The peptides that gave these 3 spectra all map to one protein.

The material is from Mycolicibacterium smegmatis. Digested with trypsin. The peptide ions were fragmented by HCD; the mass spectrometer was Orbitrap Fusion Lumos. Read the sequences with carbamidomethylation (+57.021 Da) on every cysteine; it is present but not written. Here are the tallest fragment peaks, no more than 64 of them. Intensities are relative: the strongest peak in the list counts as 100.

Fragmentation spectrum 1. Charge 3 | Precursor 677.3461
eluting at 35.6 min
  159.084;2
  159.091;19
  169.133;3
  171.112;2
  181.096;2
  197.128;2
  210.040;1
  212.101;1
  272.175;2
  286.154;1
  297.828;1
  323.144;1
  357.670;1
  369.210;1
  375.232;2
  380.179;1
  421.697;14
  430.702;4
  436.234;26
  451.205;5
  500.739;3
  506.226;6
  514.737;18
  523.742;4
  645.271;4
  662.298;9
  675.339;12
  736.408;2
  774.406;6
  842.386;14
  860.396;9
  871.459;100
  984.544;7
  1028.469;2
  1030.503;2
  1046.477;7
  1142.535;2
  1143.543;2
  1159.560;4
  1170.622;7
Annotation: 375.23 -> y3 +VTR | 675.34 -> y6 +GNE | 774.41 -> y7 +V | 871.46 -> y8 +P | 436.23 -> y8^2+ | 984.54 -> y9 +I | 1170.62 -> y10 +W | 323.14 -> b3 +QGH | 451.21 -> b5 +GA | 662.30 -> b7 +PN | 380.18 -> b8^2+ +P | 860.40 -> b9 +T | 430.70 -> b9^2+ | 1046.48 -> b10 +W | 523.74 -> b10^2+ | 1159.56 -> b11 +I | 645.27 -> b7-NH3 | 842.39 -> b9-H2O | 421.70 -> b9-H2O^2+ | 1028.47 -> b10-H2O | 514.74 -> b10-H2O^2+ | 1142.54 -> b11-NH3 | 169.13 -> int. PV-CO | 197.13 -> int. PV | 212.10 -> int. PN | 159.09 -> imm W | 1143.54 -> b11-NH3 M+1
Shortlist: {"QGHGAPNPTWIPVGNEVTR": "99%"}

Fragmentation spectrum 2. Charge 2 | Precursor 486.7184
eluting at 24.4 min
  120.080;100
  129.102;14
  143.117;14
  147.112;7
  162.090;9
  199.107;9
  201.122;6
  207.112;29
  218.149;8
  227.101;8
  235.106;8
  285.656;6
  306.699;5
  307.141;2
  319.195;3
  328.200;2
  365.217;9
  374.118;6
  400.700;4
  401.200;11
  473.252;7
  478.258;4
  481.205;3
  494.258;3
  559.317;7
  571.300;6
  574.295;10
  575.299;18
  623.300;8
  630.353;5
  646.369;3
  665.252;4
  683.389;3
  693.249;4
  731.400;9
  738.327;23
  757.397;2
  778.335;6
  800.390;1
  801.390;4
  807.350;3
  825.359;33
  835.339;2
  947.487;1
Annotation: 147.11 -> y1 +K | 218.15 -> y2 +A | 365.22 -> y3 +F | 494.26 -> y4 +E | 623.30 -> y5 +E | 738.33 -> y6 +D | 825.36 -> y7 +S | 235.11 -> b2 +FS | 129.10 -> y1-H2O | 201.12 -> y2-NH3 | 807.35 -> y7-H2O | 207.11 -> a2 | 374.12 -> int. DEE | 120.08 -> imm F
Shortlist: {"FSDEEFAK": "99%"}

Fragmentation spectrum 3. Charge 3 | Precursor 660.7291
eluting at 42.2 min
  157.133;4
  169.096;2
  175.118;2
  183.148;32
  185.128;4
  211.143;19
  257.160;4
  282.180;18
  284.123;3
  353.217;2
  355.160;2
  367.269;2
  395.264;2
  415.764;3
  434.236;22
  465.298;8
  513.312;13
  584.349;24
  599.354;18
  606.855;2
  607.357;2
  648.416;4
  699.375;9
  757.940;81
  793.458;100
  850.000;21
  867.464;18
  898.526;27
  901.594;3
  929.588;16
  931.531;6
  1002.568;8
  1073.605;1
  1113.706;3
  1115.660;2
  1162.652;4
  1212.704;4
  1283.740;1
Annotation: 175.12 -> y1 +R | 513.31 -> y5 | 257.16 -> y5^2+ | 584.35 -> y6 +A | 699.38 -> y7 +D | 867.46 -> y9 +PA | 434.24 -> y9^2+ | 1162.65 -> y12 +PVV | 757.94 -> y15^2+ +PVR | 793.46 -> y16^2+ +A | 850.00 -> y17^2+ +I | 898.53 -> y18^2+ +P | 599.35 -> y18^3+ | 185.13 -> b2 +LA | 282.18 -> b3 +P | 395.26 -> b4 +I | 1113.71 -> b11 | 157.13 -> a2 | 367.27 -> a4 | 169.10 -> int. AP | 183.15 -> int. PI-CO | 211.14 -> int. PI | 284.12 -> int. PAD | 353.22 -> int. APIA | 355.16 -> int. PADA | 648.42 -> int. PVRPVV
Shortlist: {"LAPIAPVRPVVPADAPGALR": "99%"}

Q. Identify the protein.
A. Cholesterol oxidase (MSMEG_1604, A0QSU5).

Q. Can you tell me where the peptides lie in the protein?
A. FSDEEFAK (39-46), QGHGAPNPTWIPVGNEVTR (427-445), LAPIAPVRPVVPADAPGALR (548-567).

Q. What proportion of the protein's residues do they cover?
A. Covered: 47 of 578 residues = 8%.